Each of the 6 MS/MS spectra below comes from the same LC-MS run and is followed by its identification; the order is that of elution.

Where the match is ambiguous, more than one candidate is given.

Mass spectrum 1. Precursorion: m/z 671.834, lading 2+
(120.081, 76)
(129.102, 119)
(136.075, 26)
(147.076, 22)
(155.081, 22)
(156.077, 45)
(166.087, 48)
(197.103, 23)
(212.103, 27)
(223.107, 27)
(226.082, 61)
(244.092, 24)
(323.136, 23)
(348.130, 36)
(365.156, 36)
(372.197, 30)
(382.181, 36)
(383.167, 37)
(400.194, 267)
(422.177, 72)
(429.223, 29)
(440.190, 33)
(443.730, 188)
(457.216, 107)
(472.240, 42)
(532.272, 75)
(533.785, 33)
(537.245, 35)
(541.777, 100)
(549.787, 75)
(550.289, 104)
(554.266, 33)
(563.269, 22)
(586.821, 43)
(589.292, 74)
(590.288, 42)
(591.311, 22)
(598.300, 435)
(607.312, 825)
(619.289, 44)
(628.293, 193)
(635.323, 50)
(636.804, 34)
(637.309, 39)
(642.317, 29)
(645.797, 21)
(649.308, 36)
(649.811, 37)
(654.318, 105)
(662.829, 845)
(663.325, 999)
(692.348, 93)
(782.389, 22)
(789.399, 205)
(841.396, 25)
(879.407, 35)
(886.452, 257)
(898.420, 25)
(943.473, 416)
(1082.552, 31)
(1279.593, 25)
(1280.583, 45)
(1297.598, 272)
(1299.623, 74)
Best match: ENRGPPGGNR[Dimethyl]GGF
Assignment confidence: 0.90
Also possible: nothing close
Matched peaks: {"120.08": "F immonium", "155.08": "GP internal", "166.09": "y_1", "212.10": "PGG internal", "223.11": "y_2", "226.08": "b_2-H2O", "244.09": "b_2", "372.20": "a_3", "382.18": "b_3-H2O", "383.17": "b_3-NH3", "400.19": "b_3", "429.22": "a_4", "440.19": "b_4-NH3", "443.73": "y_9++", "457.22": "b_4", "472.24": "y_10++", "532.27": "b_10++", "537.25": "b_5-NH3", "541.78": "y_11-NH3++", "550.29": "y_11++", "554.27": "b_5", "589.29": "b_12++", "607.31": "y_12++", "635.32": "y_6", "662.83": "p-H2O++", "663.33": "p-NH3++", "692.35": "y_7", "789.40": "y_8", "879.41": "b_9", "886.45": "y_9", "943.47": "y_10", "1082.55": "y_11-NH3"}

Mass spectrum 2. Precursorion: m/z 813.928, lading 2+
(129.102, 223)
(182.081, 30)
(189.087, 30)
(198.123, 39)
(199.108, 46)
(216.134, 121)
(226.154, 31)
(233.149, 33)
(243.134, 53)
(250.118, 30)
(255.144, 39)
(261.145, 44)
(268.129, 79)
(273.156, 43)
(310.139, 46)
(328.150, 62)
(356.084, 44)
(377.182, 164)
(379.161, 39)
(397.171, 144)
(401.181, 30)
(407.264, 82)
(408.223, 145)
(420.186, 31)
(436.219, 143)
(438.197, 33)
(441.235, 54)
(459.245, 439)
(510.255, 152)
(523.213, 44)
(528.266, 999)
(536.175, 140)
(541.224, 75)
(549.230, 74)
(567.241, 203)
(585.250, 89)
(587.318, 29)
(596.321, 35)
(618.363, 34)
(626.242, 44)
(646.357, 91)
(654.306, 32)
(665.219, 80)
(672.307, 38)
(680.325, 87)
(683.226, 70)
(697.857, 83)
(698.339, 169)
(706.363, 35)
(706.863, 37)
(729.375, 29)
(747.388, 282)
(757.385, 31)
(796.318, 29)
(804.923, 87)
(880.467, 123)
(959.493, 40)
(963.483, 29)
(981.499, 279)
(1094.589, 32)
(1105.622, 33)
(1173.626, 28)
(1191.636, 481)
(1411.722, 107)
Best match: SKGYPLPHPKSSDTL
Assignment confidence: 0.99
Also possible: nothing close
Matched peaks: {"198.12": "b_2-H2O", "199.11": "b_2-NH3", "216.13": "b_2", "233.15": "y_2", "255.14": "b_3-H2O", "273.16": "b_3", "408.22": "a_4", "436.22": "b_4", "587.32": "y_11-H2O++", "596.32": "y_11++", "618.36": "a_6", "646.36": "b_6", "697.86": "b_13++", "706.36": "y_13++", "706.86": "y_13++ isotope", "729.38": "y_7-H2O", "747.39": "y_7", "804.92": "p-H2O++", "880.47": "b_8", "963.48": "y_9-H2O", "981.50": "y_9", "1094.59": "y_10", "1105.62": "b_10", "1173.63": "y_11-H2O", "1191.64": "y_11", "1411.72": "y_13"}

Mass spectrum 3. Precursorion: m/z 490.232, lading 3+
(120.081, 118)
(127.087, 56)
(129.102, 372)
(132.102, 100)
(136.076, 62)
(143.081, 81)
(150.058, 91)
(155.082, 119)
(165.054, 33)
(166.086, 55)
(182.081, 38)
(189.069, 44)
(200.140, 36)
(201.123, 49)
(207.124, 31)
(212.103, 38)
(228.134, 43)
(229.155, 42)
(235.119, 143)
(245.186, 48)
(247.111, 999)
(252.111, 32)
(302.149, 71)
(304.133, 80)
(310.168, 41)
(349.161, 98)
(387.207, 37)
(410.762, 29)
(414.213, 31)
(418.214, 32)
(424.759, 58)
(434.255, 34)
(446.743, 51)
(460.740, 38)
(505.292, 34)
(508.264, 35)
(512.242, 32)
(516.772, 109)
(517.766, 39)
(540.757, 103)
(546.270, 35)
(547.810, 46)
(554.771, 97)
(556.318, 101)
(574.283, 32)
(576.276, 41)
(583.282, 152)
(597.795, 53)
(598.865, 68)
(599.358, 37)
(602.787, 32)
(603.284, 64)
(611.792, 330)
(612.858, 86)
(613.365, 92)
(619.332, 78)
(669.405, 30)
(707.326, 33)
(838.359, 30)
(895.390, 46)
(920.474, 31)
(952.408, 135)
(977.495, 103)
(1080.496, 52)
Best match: AAKPHNPGFGMGGPM
Assignment confidence: 0.99
Also possible: nothing close
Matched peaks: {"120.08": "F immonium", "127.09": "b_3-H2O++", "143.08": "b_2", "150.06": "y_1", "155.08": "PG internal", "189.07": "GM internal", "200.14": "AK internal", "207.12": "PH-CO internal", "212.10": "NP internal", "235.12": "PH internal", "247.11": "y_2", "252.11": "HN internal", "302.15": "PGF internal", "304.13": "y_3", "310.17": "b_6++", "349.16": "PHN internal", "387.21": "b_8++", "460.74": "b_9++", "505.29": "b_5", "554.77": "b_11++", "583.28": "b_12++", "602.79": "b_13-H2O++", "603.28": "b_13-NH3++", "611.79": "b_13++", "619.33": "b_6", "920.47": "b_9", "977.50": "b_10"}

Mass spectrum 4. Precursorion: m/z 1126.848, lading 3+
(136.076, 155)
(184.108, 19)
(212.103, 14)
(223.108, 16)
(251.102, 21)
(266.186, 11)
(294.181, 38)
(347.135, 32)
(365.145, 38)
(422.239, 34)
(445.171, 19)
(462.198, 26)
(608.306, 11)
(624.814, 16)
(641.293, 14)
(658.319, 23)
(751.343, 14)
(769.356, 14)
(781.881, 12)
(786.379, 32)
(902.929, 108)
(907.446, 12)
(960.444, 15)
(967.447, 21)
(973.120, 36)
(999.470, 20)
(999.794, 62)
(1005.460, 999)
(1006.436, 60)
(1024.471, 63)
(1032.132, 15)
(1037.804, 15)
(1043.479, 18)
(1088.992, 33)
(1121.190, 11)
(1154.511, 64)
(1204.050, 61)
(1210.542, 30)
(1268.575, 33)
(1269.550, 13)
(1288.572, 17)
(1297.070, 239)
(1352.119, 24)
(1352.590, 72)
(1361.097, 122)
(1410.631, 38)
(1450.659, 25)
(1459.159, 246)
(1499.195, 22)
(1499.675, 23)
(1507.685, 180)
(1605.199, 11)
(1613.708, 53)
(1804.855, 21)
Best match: YSNPPVQGEVMEGADNQGAGEQGRPVRQNMY
Assignment confidence: 0.99
Also possible: nothing close
Matched peaks: {"136.08": "Y immonium", "184.11": "NP-CO internal", "212.10": "NP internal", "223.11": "a_2", "251.10": "b_2", "294.18": "PPV internal", "347.14": "b_3-H2O", "365.15": "b_3", "422.24": "PPVQ internal", "445.17": "b_4-NH3", "462.20": "b_4", "608.31": "PPVQGE internal", "624.81": "y_10++", "641.29": "b_6-NH3", "658.32": "b_6", "769.36": "b_7-NH3", "781.88": "y_14++", "786.38": "b_7", "902.93": "y_16++", "907.45": "y_7", "960.44": "y_17++", "1005.46": "y_28+++", "1024.47": "y_19++", "1043.48": "y_29+++", "1088.99": "y_20++", "1154.51": "y_21++", "1204.05": "y_22++", "1268.58": "y_23++", "1288.57": "y_24-NH3++", "1297.07": "y_24++", "1352.12": "y_25-H2O++", "1352.59": "y_25-NH3++", "1361.10": "y_25++", "1410.63": "y_26++", "1450.66": "y_27-NH3++", "1459.16": "y_27++", "1499.20": "y_28-NH3++", "1507.69": "y_28++", "1804.86": "y_16"}

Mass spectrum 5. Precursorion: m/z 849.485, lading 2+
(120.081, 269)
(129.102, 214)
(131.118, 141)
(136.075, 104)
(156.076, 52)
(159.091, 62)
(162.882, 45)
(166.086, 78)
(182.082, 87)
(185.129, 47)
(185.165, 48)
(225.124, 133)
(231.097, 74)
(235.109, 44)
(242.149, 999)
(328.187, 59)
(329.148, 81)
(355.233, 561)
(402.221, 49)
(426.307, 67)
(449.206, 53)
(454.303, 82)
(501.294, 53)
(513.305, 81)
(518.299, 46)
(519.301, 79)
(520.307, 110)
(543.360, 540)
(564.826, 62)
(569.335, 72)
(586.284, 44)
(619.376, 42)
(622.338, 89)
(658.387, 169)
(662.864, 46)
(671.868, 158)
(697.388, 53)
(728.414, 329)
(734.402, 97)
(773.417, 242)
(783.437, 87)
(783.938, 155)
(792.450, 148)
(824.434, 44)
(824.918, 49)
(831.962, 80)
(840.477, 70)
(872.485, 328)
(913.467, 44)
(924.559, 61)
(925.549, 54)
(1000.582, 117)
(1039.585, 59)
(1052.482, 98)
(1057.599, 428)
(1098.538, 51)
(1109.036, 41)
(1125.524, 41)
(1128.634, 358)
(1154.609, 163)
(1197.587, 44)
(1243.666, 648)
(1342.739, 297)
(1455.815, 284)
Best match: LQLVDAGKVDDARALL via the M+1 peak
Assignment confidence: 0.99
Also possible: nothing close
Matched peaks: {"185.13": "AL internal", "225.12": "b_2-NH3", "242.15": "b_2", "328.19": "LVD internal", "355.23": "b_3", "426.31": "a_4", "454.30": "b_4", "520.31": "y_10-H2O++", "543.36": "y_5", "564.83": "y_11++", "569.34": "b_5", "622.34": "y_12++", "658.39": "y_6", "662.86": "y_13-H2O++", "671.87": "y_13++", "697.39": "b_7", "728.41": "y_14++", "773.42": "y_7", "783.44": "b_15++", "783.94": "y_15-NH3++", "792.45": "y_15++", "840.48": "p-NH3++", "872.49": "y_8", "924.56": "b_9", "1000.58": "y_9", "1039.59": "b_10", "1057.60": "y_10", "1128.63": "y_11", "1154.61": "b_11", "1243.67": "y_12", "1342.74": "y_13", "1455.82": "y_14"}

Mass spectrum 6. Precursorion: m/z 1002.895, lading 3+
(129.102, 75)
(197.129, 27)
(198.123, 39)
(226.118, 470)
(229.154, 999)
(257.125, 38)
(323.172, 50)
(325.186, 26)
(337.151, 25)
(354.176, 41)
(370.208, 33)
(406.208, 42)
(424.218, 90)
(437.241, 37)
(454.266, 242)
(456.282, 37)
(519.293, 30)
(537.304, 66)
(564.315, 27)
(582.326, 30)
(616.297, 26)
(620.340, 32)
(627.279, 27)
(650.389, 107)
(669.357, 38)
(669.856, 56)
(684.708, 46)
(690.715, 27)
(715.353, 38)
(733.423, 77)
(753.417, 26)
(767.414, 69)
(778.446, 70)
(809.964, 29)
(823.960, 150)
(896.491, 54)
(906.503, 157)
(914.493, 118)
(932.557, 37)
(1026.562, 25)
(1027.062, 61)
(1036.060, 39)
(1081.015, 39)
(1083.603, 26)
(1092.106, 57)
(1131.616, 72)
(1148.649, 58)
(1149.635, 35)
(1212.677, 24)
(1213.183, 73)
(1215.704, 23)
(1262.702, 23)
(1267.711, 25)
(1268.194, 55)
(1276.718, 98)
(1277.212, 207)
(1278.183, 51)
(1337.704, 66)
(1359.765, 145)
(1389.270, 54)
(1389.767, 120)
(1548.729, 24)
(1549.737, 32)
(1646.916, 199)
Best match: DEKGSVVKAPPTQPVLPPQTIIQQPQPL via the M+1 peak
Assignment confidence: 0.90
Also possible: nothing close
Matched peaks: {"197.13": "PV internal", "198.12": "QP-CO internal", "226.12": "QP internal", "229.15": "y_2", "257.13": "QQ internal", "323.17": "PPQ internal", "325.19": "QPV internal", "354.18": "QQP internal", "370.21": "IQQ internal", "424.22": "PPTQ internal", "437.24": "y_4-NH3", "454.27": "y_4", "456.28": "QTII internal", "537.30": "PPQTI internal", "582.33": "y_5", "616.30": "b_6", "620.34": "PPTQPV internal", "650.39": "PPQTII internal", "669.36": "b_13++", "669.86": "b_13++ isotope", "715.35": "b_7", "767.41": "b_15++", "823.96": "b_16++", "896.49": "b_9-H2O", "914.49": "b_9", "1026.56": "b_20-H2O++", "1027.06": "b_20-NH3++", "1083.60": "b_21-NH3++", "1092.11": "b_21++", "1148.65": "b_22++", "1212.68": "b_23++", "1213.18": "b_23++ isotope", "1262.70": "y_11", "1267.71": "b_24-H2O++", "1268.19": "b_24-NH3++", "1276.72": "b_24++", "1277.21": "b_24++ isotope", "1337.70": "b_13", "1359.77": "y_12", "1389.27": "b_26++", "1389.77": "b_26++ isotope", "1646.92": "b_16"}

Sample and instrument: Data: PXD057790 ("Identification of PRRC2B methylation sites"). Species of origin: Homo sapiens. Anti-HA immunoprecipitation from HEK 293T cells; S-trap digestion with chymotrypsin, reduction and alkylation, Oasis HLB cleanup; nanoAcquity nanoLC on Q Exactive Plus, DDA Top10; Proteome Discoverer search for arginine methylation. Experimental condition: strain: HEK 293T; extract: chymotrypsin digest. The digest was prepared with chymotrypsin. Fragmented by HCD.